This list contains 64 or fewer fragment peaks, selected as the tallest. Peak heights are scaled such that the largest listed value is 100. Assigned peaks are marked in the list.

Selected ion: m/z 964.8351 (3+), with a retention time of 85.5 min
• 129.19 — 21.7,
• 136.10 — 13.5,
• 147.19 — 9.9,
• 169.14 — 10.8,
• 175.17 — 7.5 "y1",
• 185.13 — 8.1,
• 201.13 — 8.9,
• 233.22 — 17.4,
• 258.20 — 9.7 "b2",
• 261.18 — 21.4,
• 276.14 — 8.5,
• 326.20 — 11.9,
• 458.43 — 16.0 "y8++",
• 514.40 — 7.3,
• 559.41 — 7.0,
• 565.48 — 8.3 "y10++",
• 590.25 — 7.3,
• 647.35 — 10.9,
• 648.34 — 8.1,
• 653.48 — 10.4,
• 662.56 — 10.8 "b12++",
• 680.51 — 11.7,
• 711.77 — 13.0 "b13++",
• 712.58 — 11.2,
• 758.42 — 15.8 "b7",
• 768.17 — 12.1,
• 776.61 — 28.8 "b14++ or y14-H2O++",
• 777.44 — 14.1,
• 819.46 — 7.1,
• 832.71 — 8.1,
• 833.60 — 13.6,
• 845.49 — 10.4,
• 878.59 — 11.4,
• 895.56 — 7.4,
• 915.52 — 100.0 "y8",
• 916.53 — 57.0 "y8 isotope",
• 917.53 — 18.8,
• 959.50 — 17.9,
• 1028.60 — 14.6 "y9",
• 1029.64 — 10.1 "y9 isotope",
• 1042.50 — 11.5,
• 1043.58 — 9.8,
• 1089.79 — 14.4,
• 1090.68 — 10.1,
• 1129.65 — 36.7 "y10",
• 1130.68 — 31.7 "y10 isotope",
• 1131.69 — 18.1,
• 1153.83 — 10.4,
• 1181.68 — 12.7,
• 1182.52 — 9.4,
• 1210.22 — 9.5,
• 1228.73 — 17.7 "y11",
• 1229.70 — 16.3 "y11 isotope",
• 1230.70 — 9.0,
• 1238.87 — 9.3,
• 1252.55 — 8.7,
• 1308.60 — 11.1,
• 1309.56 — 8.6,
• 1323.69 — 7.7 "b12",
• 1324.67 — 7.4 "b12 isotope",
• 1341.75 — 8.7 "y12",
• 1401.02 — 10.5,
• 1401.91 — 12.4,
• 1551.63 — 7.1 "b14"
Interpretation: KEDVTGQFPSSFVEIVTIPSLKEGER (90%)
Mods: none
Theoretical neutral mass: 2891.4917 Da
Matched intensity: 46%
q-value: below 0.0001
Protein: Dynamin-binding protein (DNMBP, Q6XZF7)
Taxon: Homo sapiens

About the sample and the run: Species: Homo sapiens. GFP-Trap pull-down from transfected HEK cell lysates, on-bead trypsin/LysC digestion, C18 StageTip desalting; nanoLC C18 50 cm, 100 min gradient, Orbitrap Fusion with HCD and ion-trap MS/MS; Sequest HT/Proteome Discoverer search results (.msf). Conditions of this sample: strain: HEK; material: cell lysate; extract: GFP-Trap immunoprecipitation, on-bead trypsin/LysC digest; time: 2 days after transfection. Peptides were generated by digestion with trypsin. Note that the data were acquired on Orbitrap Fusion with HCD fragmentation. MS2 resolution: low (0.5 m/z tolerance).